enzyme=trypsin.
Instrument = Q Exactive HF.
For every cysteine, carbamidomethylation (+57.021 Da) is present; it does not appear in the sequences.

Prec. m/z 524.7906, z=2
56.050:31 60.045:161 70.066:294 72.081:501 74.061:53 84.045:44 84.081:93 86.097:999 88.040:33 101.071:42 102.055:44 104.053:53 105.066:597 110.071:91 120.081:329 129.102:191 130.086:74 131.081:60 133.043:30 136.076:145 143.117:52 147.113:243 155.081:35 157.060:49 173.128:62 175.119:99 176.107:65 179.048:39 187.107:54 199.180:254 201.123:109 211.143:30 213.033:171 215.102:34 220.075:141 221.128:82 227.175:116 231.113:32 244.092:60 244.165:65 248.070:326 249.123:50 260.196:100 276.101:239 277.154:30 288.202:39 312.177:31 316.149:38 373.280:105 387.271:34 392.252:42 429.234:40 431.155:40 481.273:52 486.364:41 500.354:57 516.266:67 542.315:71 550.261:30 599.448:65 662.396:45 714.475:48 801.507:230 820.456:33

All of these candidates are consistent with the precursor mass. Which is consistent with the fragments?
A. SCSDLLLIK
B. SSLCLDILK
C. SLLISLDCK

Final answer: A, SCSDLLLIK. Count the b and y ions that match: 9 for A, 4 for B and 3 for C.

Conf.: 0.99
Annotation: 60.05 a1 | 84.08 imm(K-NH3) | 86.10 imm(L/I) | 88.04 imm(D) | 129.10 y1-H2O | 130.09 y1-NH3 | 133.04 imm(C(cam)) | 147.11 y1 | 220.08 a2 | 248.07 b2 | 260.20 y2 | 316.15 internal SDL | 373.28 y3 | 392.25 y7-H2O^2 | 429.23 internal SDLL | 481.27 y8^2 | 486.36 y4 | 599.45 y5 | 714.48 y6 | 801.51 y7